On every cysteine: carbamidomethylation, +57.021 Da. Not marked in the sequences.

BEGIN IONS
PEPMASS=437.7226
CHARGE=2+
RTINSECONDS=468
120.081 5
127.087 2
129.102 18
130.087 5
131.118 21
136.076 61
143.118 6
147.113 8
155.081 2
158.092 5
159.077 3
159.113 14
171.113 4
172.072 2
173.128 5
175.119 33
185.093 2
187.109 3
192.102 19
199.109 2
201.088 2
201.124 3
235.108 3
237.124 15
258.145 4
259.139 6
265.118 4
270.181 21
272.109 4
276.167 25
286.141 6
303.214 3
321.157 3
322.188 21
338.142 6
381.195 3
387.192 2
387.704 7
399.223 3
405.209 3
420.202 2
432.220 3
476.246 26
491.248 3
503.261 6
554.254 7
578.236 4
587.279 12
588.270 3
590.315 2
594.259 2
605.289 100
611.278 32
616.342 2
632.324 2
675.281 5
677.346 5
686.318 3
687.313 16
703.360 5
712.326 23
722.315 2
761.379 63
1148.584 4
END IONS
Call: GNSLAEQR, probable
PTMs: none | Calculated monoisotopic mass: 873.4304 Da | Precursor mass error: +0.2 ppm | Share of listed intensity explained: 8% | Bond coverage: 5 of 7 | Protein: TOM1-like protein 2 (TOM1L2, Q6ZVM7) | Protein positions: 392-399 | Organism: Homo sapiens | Observed mass: 873.431 Da | Order taken from the database: G1-N2, E6-Q7
Fragment assignments:
* 175.119 = y1
* 554.254 = b6-H2O
* 503.261 = y4
* 158.092 = y1-NH3
* 432.220 = y3
* 172.072 = b2
* 616.342 = y5

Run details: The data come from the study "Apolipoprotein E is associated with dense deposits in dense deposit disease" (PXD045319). Taxon: Homo sapiens. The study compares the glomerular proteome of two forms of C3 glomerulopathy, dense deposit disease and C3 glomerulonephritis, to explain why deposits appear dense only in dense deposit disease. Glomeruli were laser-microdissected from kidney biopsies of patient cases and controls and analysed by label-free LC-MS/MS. The sample: material: laser-microdissected glomeruli (FFPE kidney biopsy). Digestion of the proteins employed trypsin.